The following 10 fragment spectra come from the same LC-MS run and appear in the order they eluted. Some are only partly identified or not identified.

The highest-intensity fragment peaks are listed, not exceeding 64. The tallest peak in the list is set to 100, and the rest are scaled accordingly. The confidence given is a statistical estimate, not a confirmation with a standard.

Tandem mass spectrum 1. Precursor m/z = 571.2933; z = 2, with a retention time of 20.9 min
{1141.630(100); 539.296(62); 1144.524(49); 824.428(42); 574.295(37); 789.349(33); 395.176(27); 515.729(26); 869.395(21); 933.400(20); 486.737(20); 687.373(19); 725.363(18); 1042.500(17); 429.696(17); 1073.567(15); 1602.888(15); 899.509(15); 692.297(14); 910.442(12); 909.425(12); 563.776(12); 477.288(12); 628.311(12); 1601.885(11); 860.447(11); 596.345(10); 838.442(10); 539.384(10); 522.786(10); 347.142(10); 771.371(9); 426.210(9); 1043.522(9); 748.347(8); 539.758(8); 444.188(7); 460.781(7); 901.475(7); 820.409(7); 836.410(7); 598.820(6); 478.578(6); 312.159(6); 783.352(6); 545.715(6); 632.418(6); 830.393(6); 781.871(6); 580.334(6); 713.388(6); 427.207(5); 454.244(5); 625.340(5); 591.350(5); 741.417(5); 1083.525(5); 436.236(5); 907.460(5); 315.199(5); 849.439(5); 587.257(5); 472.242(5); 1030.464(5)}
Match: VAM(+15.99)HILNN(+0.98)GR [65%] / VAM(+15.99)HILN(+0.98)NGR [5%] / anything else [30%]
Positional isomers that this scan does not fully resolve.
Explained peaks, assuming the first:
{1141.630(100) <unassigned>; 539.296(62) <unassigned>; 1144.524(49) <unassigned>; 824.428(42) <y7>; 574.295(37) <y5>; 789.349(33) <unassigned>; 395.176(27) <unassigned>; 515.729(26) <unassigned>; 869.395(21) <unassigned>; 933.400(20) <unassigned>; 486.737(20) <unassigned>; 687.373(19) <y6>; 725.363(18) <unassigned>; 1042.500(17) <y9>; 429.696(17) <unassigned>; 1073.567(15) <unassigned>; 1602.888(15) <unassigned>; 899.509(15) <unassigned>; 692.297(14) <unassigned>; 910.442(12) <b8>; 909.425(12) <unassigned>; 563.776(12) <unassigned>; 477.288(12) <unassigned>; 628.311(12) <unassigned>; 1601.885(11) <unassigned>; 860.447(11) <unassigned>; 596.345(10) <unassigned>; 838.442(10) <unassigned>; 539.384(10) <unassigned>; 522.786(10) <unassigned>; 347.142(10) <unassigned>; 771.371(9) <unassigned>; 426.210(9) <unassigned>; 1043.522(9) <unassigned>; 748.347(8) <unassigned>; 539.758(8) <unassigned>; 444.188(7) <y4-NH3>; 460.781(7) <unassigned>; 901.475(7) <unassigned>; 820.409(7) <unassigned>; 836.410(7) <unassigned>; 598.820(6) <unassigned>; 478.578(6) <unassigned>; 312.159(6) <unassigned>; 783.352(6) <unassigned>; 545.715(6) <unassigned>; 632.418(6) <unassigned>; 830.393(6) <unassigned>; 781.871(6) <unassigned>; 580.334(6) <unassigned>; 713.388(6) <unassigned>; 427.207(5) <unassigned>; 454.244(5) <unassigned>; 625.340(5) <unassigned>; 591.350(5) <unassigned>; 741.417(5) <unassigned>; 1083.525(5) <unassigned>; 436.236(5) <unassigned>; 907.460(5) <unassigned>; 315.199(5) <unassigned>; 849.439(5) <unassigned>; 587.257(5) <unassigned>; 472.242(5) <unassigned>; 1030.464(5) <unassigned>}

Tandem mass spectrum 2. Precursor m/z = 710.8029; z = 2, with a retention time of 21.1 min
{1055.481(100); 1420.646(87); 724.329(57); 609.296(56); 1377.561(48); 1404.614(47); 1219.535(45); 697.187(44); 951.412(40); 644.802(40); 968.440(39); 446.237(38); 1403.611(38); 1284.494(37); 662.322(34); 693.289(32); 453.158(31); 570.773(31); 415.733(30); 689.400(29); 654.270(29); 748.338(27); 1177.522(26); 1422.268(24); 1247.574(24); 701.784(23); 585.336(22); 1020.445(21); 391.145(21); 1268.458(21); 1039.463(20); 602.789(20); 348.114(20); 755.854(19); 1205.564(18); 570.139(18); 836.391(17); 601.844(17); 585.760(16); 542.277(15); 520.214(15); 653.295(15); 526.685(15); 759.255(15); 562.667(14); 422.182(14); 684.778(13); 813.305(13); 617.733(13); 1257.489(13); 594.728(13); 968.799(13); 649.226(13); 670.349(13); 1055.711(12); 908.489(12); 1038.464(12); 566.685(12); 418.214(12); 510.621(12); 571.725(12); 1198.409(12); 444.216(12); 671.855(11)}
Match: DSYSSR(+0.98)DYPSSR [90%]
Explained intensity: 27%
Cleavages seen: 6 of 11
Explained peaks:
{1055.481(100) <y9>; 1420.646(87) <unassigned>; 724.329(57) <y6>; 609.296(56) <y5>; 1377.561(48) <unassigned>; 1404.614(47) <unassigned>; 1219.535(45) <unassigned>; 697.187(44) <unassigned>; 951.412(40) <y8-NH3>; 644.802(40) <unassigned>; 968.440(39) <y8>; 446.237(38) <y4>; 1403.611(38) <unassigned>; 1284.494(37) <unassigned>; 662.322(34) <unassigned>; 693.289(32) <unassigned>; 453.158(31) <b4>; 570.773(31) <unassigned>; 415.733(30) <unassigned>; 689.400(29) <unassigned>; 654.270(29) <unassigned>; 748.338(27) <unassigned>; 1177.522(26) <unassigned>; 1422.268(24) <unassigned>; 1247.574(24) <unassigned>; 701.784(23) <precursor-H2O²⁺>; 585.336(22) <unassigned>; 1020.445(21) <unassigned>; 391.145(21) <unassigned>; 1268.458(21) <unassigned>; 1039.463(20) <unassigned>; 602.789(20) <unassigned>; 348.114(20) <b3-H2O>; 755.854(19) <unassigned>; 1205.564(18) <unassigned>; 570.139(18) <unassigned>; 836.391(17) <unassigned>; 601.844(17) <unassigned>; 585.760(16) <unassigned>; 542.277(15) <unassigned>; 520.214(15) <unassigned>; 653.295(15) <y11²⁺>; 526.685(15) <unassigned>; 759.255(15) <unassigned>; 562.667(14) <unassigned>; 422.182(14) <unassigned>; 684.778(13) <unassigned>; 813.305(13) <unassigned>; 617.733(13) <unassigned>; 1257.489(13) <unassigned>; 594.728(13) <unassigned>; 968.799(13) <unassigned>; 649.226(13) <unassigned>; 670.349(13) <unassigned>; 1055.711(12) <unassigned>; 908.489(12) <unassigned>; 1038.464(12) <y9-NH3>; 566.685(12) <unassigned>; 418.214(12) <unassigned>; 510.621(12) <unassigned>; 571.725(12) <b10-NH3²⁺>; 1198.409(12) <unassigned>; 444.216(12) <unassigned>; 671.855(11) <unassigned>}

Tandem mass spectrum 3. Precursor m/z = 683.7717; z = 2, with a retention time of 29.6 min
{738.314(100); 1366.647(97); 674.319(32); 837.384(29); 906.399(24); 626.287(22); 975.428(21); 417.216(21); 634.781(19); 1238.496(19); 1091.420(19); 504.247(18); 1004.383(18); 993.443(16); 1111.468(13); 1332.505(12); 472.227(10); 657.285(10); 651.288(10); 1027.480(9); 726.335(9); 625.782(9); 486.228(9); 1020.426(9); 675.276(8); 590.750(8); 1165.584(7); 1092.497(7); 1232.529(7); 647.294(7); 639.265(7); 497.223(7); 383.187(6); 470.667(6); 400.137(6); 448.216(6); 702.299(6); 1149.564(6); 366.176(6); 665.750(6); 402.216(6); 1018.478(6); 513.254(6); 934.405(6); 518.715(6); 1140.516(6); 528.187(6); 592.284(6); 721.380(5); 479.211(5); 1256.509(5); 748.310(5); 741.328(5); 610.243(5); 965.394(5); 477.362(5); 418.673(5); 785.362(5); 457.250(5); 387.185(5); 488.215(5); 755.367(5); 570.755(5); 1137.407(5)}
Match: GAFSS(+79.97)VSM(+15.99)SGGAGR [98%]
Explained intensity: 44%
Cleavages seen: 8 of 13
Explained peaks:
{738.314(100) <y8>; 1366.647(97) <unassigned>; 674.319(32) <y8-CH4SO>; 837.384(29) <y9>; 906.399(24) <y10-H3PO4>; 626.287(22) <unassigned>; 975.428(21) <unassigned>; 417.216(21) <y5>; 634.781(19) <precursor-H3PO4²⁺>; 1238.496(19) <y12>; 1091.420(19) <y11>; 504.247(18) <y6>; 1004.383(18) <y10>; 993.443(16) <y11-H3PO4>; 1111.468(13) <unassigned>; 1332.505(12) <unassigned>; 472.227(10) <unassigned>; 657.285(10) <unassigned>; 651.288(10) <y7>; 1027.480(9) <unassigned>; 726.335(9) <unassigned>; 625.782(9) <unassigned>; 486.228(9) <unassigned>; 1020.426(9) <unassigned>; 675.276(8) <precursor-NH3²⁺>; 590.750(8) <unassigned>; 1165.584(7) <unassigned>; 1092.497(7) <unassigned>; 1232.529(7) <unassigned>; 647.294(7) <unassigned>; 639.265(7) <unassigned>; 497.223(7) <y11-H3PO4²⁺>; 383.187(6) <unassigned>; 470.667(6) <unassigned>; 400.137(6) <unassigned>; 448.216(6) <unassigned>; 702.299(6) <unassigned>; 1149.564(6) <unassigned>; 366.176(6) <unassigned>; 665.750(6) <unassigned>; 402.216(6) <unassigned>; 1018.478(6) <unassigned>; 513.254(6) <unassigned>; 934.405(6) <unassigned>; 518.715(6) <unassigned>; 1140.516(6) <y12-H3PO4>; 528.187(6) <unassigned>; 592.284(6) <unassigned>; 721.380(5) <unassigned>; 479.211(5) <unassigned>; 1256.509(5) <unassigned>; 748.310(5) <unassigned>; 741.328(5) <unassigned>; 610.243(5) <unassigned>; 965.394(5) <unassigned>; 477.362(5) <unassigned>; 418.673(5) <unassigned>; 785.362(5) <unassigned>; 457.250(5) <unassigned>; 387.185(5) <unassigned>; 488.215(5) <unassigned>; 755.367(5) <unassigned>; 570.755(5) <y12-H3PO4²⁺>; 1137.407(5) <unassigned>}

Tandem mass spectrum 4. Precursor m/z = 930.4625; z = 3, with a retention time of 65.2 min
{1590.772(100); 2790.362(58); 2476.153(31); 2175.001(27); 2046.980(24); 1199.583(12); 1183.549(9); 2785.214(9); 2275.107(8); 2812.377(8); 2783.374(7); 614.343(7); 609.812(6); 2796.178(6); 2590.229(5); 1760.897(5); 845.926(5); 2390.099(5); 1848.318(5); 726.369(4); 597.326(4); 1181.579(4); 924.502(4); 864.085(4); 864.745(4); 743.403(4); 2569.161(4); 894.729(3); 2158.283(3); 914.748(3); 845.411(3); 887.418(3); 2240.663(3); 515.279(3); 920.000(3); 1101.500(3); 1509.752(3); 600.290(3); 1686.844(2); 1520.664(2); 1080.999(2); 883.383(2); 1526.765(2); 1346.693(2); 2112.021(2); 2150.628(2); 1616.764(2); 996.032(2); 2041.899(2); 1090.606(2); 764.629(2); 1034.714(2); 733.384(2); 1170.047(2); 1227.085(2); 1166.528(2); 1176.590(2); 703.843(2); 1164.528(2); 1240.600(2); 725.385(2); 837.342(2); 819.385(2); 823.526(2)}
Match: SLLSNVEGDNAVPM(+15.99)QHNNR(+14.02)PTQPLK [30%] / anything else [70%]
Explained peaks:
{1590.772(100) <y13>; 2790.362(58) <unassigned>; 2476.153(31) <y22>; 2175.001(27) <unassigned>; 2046.980(24) <y18>; 1199.583(12) <b12>; 1183.549(9) <unassigned>; 2785.214(9) <unassigned>; 2275.107(8) <y20>; 2812.377(8) <unassigned>; 2783.374(7) <unassigned>; 614.343(7) <b6>; 609.812(6) <unassigned>; 2796.178(6) <unassigned>; 2590.229(5) <unassigned>; 1760.897(5) <y15>; 845.926(5) <unassigned>; 2390.099(5) <unassigned>; 1848.318(5) <unassigned>; 726.369(4) <b7-NH3>; 597.326(4) <b6-NH3>; 1181.579(4) <b12-H2O>; 924.502(4) <unassigned>; 864.085(4) <unassigned>; 864.745(4) <unassigned>; 743.403(4) <b7>; 2569.161(4) <unassigned>; 894.729(3) <unassigned>; 2158.283(3) <unassigned>; 914.748(3) <unassigned>; 845.411(3) <unassigned>; 887.418(3) <unassigned>; 2240.663(3) <unassigned>; 515.279(3) <b5>; 920.000(3) <unassigned>; 1101.500(3) <unassigned>; 1509.752(3) <unassigned>; 600.290(3) <unassigned>; 1686.844(2) <unassigned>; 1520.664(2) <unassigned>; 1080.999(2) <unassigned>; 883.383(2) <unassigned>; 1526.765(2) <unassigned>; 1346.693(2) <y11>; 2112.021(2) <unassigned>; 2150.628(2) <unassigned>; 1616.764(2) <unassigned>; 996.032(2) <unassigned>; 2041.899(2) <unassigned>; 1090.606(2) <unassigned>; 764.629(2) <unassigned>; 1034.714(2) <unassigned>; 733.384(2) <unassigned>; 1170.047(2) <unassigned>; 1227.085(2) <unassigned>; 1166.528(2) <unassigned>; 1176.590(2) <unassigned>; 703.843(2) <unassigned>; 1164.528(2) <unassigned>; 1240.600(2) <unassigned>; 725.385(2) <b7-H2O>; 837.342(2) <unassigned>; 819.385(2) <unassigned>; 823.526(2) <unassigned>}

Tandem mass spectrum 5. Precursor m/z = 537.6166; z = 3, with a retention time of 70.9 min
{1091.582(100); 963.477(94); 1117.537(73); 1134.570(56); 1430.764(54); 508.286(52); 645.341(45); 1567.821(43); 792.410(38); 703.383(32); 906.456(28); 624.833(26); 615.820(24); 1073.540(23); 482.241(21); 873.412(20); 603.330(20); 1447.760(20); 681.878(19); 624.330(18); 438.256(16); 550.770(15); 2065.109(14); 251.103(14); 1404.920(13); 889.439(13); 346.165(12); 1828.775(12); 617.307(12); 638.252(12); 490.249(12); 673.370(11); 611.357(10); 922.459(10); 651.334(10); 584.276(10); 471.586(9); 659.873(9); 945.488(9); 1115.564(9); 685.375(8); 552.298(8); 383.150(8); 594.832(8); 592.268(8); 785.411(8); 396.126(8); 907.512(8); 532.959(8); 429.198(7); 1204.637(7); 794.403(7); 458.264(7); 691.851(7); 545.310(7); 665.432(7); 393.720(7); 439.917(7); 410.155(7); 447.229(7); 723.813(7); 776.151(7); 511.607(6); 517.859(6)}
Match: YSLIK(+43.01)GNFHAVYR [90%]
Explained intensity: 48%
Cleavages seen: 9 of 12
Explained peaks:
{1091.582(100) <unassigned>; 963.477(94) <y8>; 1117.537(73) <y9-NH3>; 1134.570(56) <y9>; 1430.764(54) <y12-NH3>; 508.286(52) <y4>; 645.341(45) <y5>; 1567.821(43) <unassigned>; 792.410(38) <y6>; 703.383(32) <unassigned>; 906.456(28) <y7>; 624.833(26) <y10²⁺+i>; 615.820(24) <y10-NH3²⁺>; 1073.540(23) <unassigned>; 482.241(21) <y8²⁺>; 873.412(20) <unassigned>; 603.330(20) <unassigned>; 1447.760(20) <y12>; 681.878(19) <unassigned>; 624.330(18) <y10²⁺>; 438.256(16) <unassigned>; 550.770(15) <unassigned>; 2065.109(14) <unassigned>; 251.103(14) <b2>; 1404.920(13) <unassigned>; 889.439(13) <y7-NH3>; 346.165(12) <unassigned>; 1828.775(12) <unassigned>; 617.307(12) <unassigned>; 638.252(12) <unassigned>; 490.249(12) <unassigned>; 673.370(11) <unassigned>; 611.357(10) <unassigned>; 922.459(10) <unassigned>; 651.334(10) <unassigned>; 584.276(10) <unassigned>; 471.586(9) <unassigned>; 659.873(9) <unassigned>; 945.488(9) <unassigned>; 1115.564(9) <unassigned>; 685.375(8) <unassigned>; 552.298(8) <unassigned>; 383.150(8) <unassigned>; 594.832(8) <unassigned>; 592.268(8) <unassigned>; 785.411(8) <unassigned>; 396.126(8) <unassigned>; 907.512(8) <unassigned>; 532.959(8) <unassigned>; 429.198(7) <unassigned>; 1204.637(7) <unassigned>; 794.403(7) <unassigned>; 458.264(7) <unassigned>; 691.851(7) <unassigned>; 545.310(7) <unassigned>; 665.432(7) <unassigned>; 393.720(7) <unassigned>; 439.917(7) <unassigned>; 410.155(7) <unassigned>; 447.229(7) <unassigned>; 723.813(7) <unassigned>; 776.151(7) <unassigned>; 511.607(6) <unassigned>; 517.859(6) <unassigned>}

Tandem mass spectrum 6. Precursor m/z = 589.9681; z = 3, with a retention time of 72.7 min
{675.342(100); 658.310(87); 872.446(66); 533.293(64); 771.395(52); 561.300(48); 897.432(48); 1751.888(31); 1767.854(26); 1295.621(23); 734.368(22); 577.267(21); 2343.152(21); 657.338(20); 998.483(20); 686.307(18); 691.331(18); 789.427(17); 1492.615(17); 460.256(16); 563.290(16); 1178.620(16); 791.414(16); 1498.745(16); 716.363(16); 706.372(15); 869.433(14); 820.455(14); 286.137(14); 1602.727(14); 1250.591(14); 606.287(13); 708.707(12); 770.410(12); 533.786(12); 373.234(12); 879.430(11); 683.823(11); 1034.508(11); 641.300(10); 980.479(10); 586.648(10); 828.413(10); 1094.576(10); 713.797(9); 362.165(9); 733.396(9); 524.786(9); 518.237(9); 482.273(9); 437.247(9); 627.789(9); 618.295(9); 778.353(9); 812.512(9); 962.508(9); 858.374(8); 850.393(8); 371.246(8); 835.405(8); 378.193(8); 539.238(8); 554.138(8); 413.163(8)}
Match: unknown

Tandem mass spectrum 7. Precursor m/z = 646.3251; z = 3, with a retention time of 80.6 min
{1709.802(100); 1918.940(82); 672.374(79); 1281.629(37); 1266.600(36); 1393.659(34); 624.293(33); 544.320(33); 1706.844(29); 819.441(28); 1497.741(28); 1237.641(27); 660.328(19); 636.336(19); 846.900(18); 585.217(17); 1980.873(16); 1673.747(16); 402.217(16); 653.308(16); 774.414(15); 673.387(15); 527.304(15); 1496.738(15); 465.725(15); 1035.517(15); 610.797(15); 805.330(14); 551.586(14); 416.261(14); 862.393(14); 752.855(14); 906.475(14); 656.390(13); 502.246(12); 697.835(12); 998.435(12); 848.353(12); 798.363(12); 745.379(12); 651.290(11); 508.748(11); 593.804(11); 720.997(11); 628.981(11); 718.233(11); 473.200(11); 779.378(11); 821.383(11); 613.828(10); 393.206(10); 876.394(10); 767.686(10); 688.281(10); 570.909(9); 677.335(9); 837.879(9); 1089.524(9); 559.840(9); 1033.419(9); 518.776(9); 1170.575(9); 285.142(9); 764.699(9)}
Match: KVPDPVLEESFQQLQR + an aluminium ion in place of three protons (+23.958 Da) (site open) [90%]
Explained peaks:
{1709.802(100) <y14>; 1918.940(82) <unassigned>; 672.374(79) <y5>; 1281.629(37) <unassigned>; 1266.600(36) <unassigned>; 1393.659(34) <b12>; 624.293(33) <b11-H2O²⁺>; 544.320(33) <y4>; 1706.844(29) <unassigned>; 819.441(28) <y6>; 1497.741(28) <unassigned>; 1237.641(27) <unassigned>; 660.328(19) <b6>; 636.336(19) <unassigned>; 846.900(18) <y14-NH3²⁺>; 585.217(17) <unassigned>; 1980.873(16) <unassigned>; 1673.747(16) <unassigned>; 402.217(16) <unassigned>; 653.308(16) <unassigned>; 774.414(15) <unassigned>; 673.387(15) <unassigned>; 527.304(15) <unassigned>; 1496.738(15) <unassigned>; 465.725(15) <unassigned>; 1035.517(15) <y8>; 610.797(15) <unassigned>; 805.330(14) <unassigned>; 551.586(14) <unassigned>; 416.261(14) <y3>; 862.393(14) <unassigned>; 752.855(14) <b13-NH3²⁺>; 906.475(14) <y7>; 656.390(13) <unassigned>; 502.246(12) <unassigned>; 697.835(12) <unassigned>; 998.435(12) <unassigned>; 848.353(12) <unassigned>; 798.363(12) <y13-NH3²⁺>; 745.379(12) <unassigned>; 651.290(11) <unassigned>; 508.748(11) <unassigned>; 593.804(11) <unassigned>; 720.997(11) <unassigned>; 628.981(11) <unassigned>; 718.233(11) <unassigned>; 473.200(11) <unassigned>; 779.378(11) <unassigned>; 821.383(11) <unassigned>; 613.828(10) <unassigned>; 393.206(10) <unassigned>; 876.394(10) <unassigned>; 767.686(10) <unassigned>; 688.281(10) <unassigned>; 570.909(9) <unassigned>; 677.335(9) <unassigned>; 837.879(9) <unassigned>; 1089.524(9) <unassigned>; 559.840(9) <unassigned>; 1033.419(9) <unassigned>; 518.776(9) <unassigned>; 1170.575(9) <unassigned>; 285.142(9) <unassigned>; 764.699(9) <unassigned>}

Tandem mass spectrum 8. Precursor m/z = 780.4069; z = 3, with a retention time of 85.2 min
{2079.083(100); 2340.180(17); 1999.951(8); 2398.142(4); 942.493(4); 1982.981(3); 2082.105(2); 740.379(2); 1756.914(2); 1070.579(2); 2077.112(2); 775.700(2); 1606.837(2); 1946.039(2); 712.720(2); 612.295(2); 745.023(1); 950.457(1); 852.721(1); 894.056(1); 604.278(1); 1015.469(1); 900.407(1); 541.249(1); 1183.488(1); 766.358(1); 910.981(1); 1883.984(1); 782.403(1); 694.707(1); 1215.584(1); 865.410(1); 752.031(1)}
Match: unidentified

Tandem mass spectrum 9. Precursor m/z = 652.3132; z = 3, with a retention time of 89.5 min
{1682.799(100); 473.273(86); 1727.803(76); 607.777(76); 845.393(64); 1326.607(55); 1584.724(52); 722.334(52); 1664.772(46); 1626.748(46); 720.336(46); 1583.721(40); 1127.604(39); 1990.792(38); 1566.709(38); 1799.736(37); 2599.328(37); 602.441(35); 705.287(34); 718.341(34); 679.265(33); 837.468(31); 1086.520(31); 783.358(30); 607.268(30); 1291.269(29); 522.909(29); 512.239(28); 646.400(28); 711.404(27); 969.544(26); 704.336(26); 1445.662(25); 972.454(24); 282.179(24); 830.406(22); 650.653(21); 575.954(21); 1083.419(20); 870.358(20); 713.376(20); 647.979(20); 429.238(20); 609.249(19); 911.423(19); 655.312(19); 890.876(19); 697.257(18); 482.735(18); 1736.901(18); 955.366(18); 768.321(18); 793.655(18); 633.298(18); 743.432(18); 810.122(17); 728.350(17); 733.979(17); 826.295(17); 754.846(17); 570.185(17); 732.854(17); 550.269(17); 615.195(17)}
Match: EVVQEILQFQEDPQTK with an aluminium ion in place of three protons (+23.958 Da) (unlocalised) [40%] / anything else [60%]
Explained peaks:
{1682.799(100) <unassigned>; 473.273(86) <y4>; 1727.803(76) <unassigned>; 607.777(76) <unassigned>; 845.393(64) <y7>; 1326.607(55) <unassigned>; 1584.724(52) <unassigned>; 722.334(52) <b6>; 1664.772(46) <unassigned>; 1626.748(46) <unassigned>; 720.336(46) <unassigned>; 1583.721(40) <unassigned>; 1127.604(39) <unassigned>; 1990.792(38) <unassigned>; 1566.709(38) <unassigned>; 1799.736(37) <unassigned>; 2599.328(37) <unassigned>; 602.441(35) <unassigned>; 705.287(34) <unassigned>; 718.341(34) <unassigned>; 679.265(33) <unassigned>; 837.468(31) <unassigned>; 1086.520(31) <unassigned>; 783.358(30) <unassigned>; 607.268(30) <unassigned>; 1291.269(29) <unassigned>; 522.909(29) <unassigned>; 512.239(28) <unassigned>; 646.400(28) <unassigned>; 711.404(27) <unassigned>; 969.544(26) <unassigned>; 704.336(26) <unassigned>; 1445.662(25) <unassigned>; 972.454(24) <unassigned>; 282.179(24) <unassigned>; 830.406(22) <unassigned>; 650.653(21) <unassigned>; 575.954(21) <unassigned>; 1083.419(20) <unassigned>; 870.358(20) <unassigned>; 713.376(20) <unassigned>; 647.979(20) <unassigned>; 429.238(20) <unassigned>; 609.249(19) <b5>; 911.423(19) <unassigned>; 655.312(19) <unassigned>; 890.876(19) <unassigned>; 697.257(18) <unassigned>; 482.735(18) <unassigned>; 1736.901(18) <unassigned>; 955.366(18) <unassigned>; 768.321(18) <unassigned>; 793.655(18) <unassigned>; 633.298(18) <unassigned>; 743.432(18) <unassigned>; 810.122(17) <unassigned>; 728.350(17) <unassigned>; 733.979(17) <unassigned>; 826.295(17) <unassigned>; 754.846(17) <unassigned>; 570.185(17) <unassigned>; 732.854(17) <unassigned>; 550.269(17) <unassigned>; 615.195(17) <unassigned>}

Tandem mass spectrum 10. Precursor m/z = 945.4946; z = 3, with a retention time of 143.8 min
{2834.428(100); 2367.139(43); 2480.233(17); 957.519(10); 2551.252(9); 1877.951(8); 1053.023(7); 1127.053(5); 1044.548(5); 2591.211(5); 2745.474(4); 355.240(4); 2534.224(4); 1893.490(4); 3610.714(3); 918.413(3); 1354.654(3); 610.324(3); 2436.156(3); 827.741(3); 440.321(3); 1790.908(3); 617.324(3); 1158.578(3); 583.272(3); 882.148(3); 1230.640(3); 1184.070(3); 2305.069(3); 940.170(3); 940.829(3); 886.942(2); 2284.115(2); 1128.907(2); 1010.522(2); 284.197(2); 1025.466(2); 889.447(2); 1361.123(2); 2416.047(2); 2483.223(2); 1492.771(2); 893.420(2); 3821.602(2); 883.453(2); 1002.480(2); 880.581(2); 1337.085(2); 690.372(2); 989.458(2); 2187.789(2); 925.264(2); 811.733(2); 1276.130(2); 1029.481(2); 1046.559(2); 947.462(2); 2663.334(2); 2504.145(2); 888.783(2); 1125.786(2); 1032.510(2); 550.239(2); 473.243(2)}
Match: LGLALNFSVFHYEIAN(+0.98)SPEEAISLAK [35%] / LGLALN(+0.98)FSVFHYEIANSPEEAISLAK [25%] / anything else [40%]
Positional isomers that this scan does not fully resolve.
Explained peaks, assuming the first:
{2834.428(100) <unassigned>; 2367.139(43) <y21>; 2480.233(17) <y22>; 957.519(10) <y9>; 2551.252(9) <y23>; 1877.951(8) <b17>; 1053.023(7) <unassigned>; 1127.053(5) <y20²⁺>; 1044.548(5) <y10>; 2591.211(5) <unassigned>; 2745.474(4) <unassigned>; 355.240(4) <b4>; 2534.224(4) <y23-NH3>; 1893.490(4) <unassigned>; 3610.714(3) <unassigned>; 918.413(3) <unassigned>; 1354.654(3) <unassigned>; 610.324(3) <unassigned>; 2436.156(3) <unassigned>; 827.741(3) <unassigned>; 440.321(3) <unassigned>; 1790.908(3) <b16>; 617.324(3) <unassigned>; 1158.578(3) <unassigned>; 583.272(3) <unassigned>; 882.148(3) <unassigned>; 1230.640(3) <y12>; 1184.070(3) <y21²⁺>; 2305.069(3) <unassigned>; 940.170(3) <unassigned>; 940.829(3) <unassigned>; 886.942(2) <y16²⁺>; 2284.115(2) <unassigned>; 1128.907(2) <unassigned>; 1010.522(2) <unassigned>; 284.197(2) <b3>; 1025.466(2) <unassigned>; 889.447(2) <unassigned>; 1361.123(2) <unassigned>; 2416.047(2) <unassigned>; 2483.223(2) <unassigned>; 1492.771(2) <unassigned>; 893.420(2) <unassigned>; 3821.602(2) <unassigned>; 883.453(2) <unassigned>; 1002.480(2) <unassigned>; 880.581(2) <unassigned>; 1337.085(2) <unassigned>; 690.372(2) <unassigned>; 989.458(2) <unassigned>; 2187.789(2) <unassigned>; 925.264(2) <unassigned>; 811.733(2) <unassigned>; 1276.130(2) <y23²⁺>; 1029.481(2) <unassigned>; 1046.559(2) <unassigned>; 947.462(2) <unassigned>; 2663.334(2) <unassigned>; 2504.145(2) <unassigned>; 888.783(2) <y24³⁺>; 1125.786(2) <unassigned>; 1032.510(2) <unassigned>; 550.239(2) <unassigned>; 473.243(2) <unassigned>}

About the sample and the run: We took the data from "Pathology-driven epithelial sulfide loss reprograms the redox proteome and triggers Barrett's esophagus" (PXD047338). Sample: Homo sapiens. The study examines protein persulfidation and total proteome changes in esophageal epithelium across healthy squamous, reflux-exposed (GERD) and metaplastic (Barrett's esophagus) tissue from patients. Experimental models altering hydrogen sulfide levels are also used. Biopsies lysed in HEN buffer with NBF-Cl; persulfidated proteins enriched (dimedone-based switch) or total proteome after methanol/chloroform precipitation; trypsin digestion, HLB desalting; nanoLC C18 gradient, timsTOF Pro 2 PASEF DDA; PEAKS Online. Conditions of this sample: material: esophageal biopsy. The enzyme used for digestion was trypsin. Source instrument: timsTOF Pro 2.